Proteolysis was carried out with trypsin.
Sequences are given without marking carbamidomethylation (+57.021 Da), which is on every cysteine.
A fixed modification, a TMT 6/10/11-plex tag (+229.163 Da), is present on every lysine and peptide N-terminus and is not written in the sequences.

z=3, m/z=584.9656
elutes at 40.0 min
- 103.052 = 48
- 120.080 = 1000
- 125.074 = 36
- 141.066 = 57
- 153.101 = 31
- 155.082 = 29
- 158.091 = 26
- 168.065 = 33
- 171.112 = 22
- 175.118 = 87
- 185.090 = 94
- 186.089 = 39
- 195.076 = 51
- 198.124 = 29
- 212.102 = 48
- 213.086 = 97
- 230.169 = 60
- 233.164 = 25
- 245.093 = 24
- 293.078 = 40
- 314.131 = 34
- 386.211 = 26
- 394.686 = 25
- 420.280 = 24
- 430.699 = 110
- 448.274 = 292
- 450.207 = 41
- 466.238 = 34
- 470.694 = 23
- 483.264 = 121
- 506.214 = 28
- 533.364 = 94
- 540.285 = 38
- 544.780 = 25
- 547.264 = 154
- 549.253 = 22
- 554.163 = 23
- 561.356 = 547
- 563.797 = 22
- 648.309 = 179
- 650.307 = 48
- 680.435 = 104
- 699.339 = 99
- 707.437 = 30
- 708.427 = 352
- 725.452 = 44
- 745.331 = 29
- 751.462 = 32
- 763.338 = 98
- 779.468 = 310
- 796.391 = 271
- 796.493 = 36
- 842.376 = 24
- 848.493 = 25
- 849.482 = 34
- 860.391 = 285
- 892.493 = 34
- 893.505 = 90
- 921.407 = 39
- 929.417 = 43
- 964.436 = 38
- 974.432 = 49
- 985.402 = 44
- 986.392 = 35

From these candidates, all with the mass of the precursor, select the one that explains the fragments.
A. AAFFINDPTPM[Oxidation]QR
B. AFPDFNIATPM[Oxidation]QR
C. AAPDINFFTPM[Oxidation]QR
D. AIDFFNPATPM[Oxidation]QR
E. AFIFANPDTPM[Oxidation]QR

Final answer: E, AFIFANPDTPM[Oxidation]QR. Number of matched b and y ions: 9 for A, 5 for B, 4 for C, 4 for D and 13 for E.

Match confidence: 99%
Fragment assignments:
120.080: Imm-F
561.356: b3
708.427: b4
779.468: b5
448.274: b2
860.391: y7
796.391: y7-CH4SO
648.309: y5
547.264: y4
483.264: y4-CH4SO
430.699: y7²⁺
680.435: a4
699.339: y6-CH4SO
763.338: y6
213.086: internal PD
185.090: internal PD-CO
533.364: a3
893.505: b6
175.118: y1
230.169: cleaved tag
974.432: y8
212.102: internal NP
450.207: y3
186.089: internal AN
314.131: internal PDT
745.331: y6-H2O
386.211: y3-CH4SO
158.091: y1-NH3
245.093: internal PM[Oxidation]
420.280: a2
842.376: y7-H2O